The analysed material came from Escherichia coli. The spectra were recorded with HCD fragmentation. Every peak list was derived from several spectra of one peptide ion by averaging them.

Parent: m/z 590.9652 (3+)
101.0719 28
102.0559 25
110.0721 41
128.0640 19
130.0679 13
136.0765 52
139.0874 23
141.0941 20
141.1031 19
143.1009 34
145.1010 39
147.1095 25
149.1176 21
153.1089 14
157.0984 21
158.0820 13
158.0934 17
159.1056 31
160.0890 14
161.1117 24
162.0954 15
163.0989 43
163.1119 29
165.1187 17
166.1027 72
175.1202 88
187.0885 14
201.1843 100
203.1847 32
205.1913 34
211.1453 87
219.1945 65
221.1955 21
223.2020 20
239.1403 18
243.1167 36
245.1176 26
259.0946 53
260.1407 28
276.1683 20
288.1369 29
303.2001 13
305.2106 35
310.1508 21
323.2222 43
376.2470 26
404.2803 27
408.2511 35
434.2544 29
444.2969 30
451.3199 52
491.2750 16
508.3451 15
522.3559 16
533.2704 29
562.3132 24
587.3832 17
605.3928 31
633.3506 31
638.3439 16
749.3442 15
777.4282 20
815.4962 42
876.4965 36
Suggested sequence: (itraq8)-EQAFELTDASAER [fairly high]
Modifications: an iTRAQ 8-plex tag on the N-terminus
Calculated mass: 1769.8739 Da
Intensity explained: 16%
Cleavages seen: 6 of 12
Taxon: Escherichia coli
Residues the ladder does not order: F4-L6, T7-D8, A9-E12
Identified fragments:
mz,ion
101.07,immonium Q
102.06,immonium E
158.09,y1-NH3
175.12,y1
305.21,whole tag
434.25,b1
533.27,y5
562.31,b2
633.35,b3
749.34,y7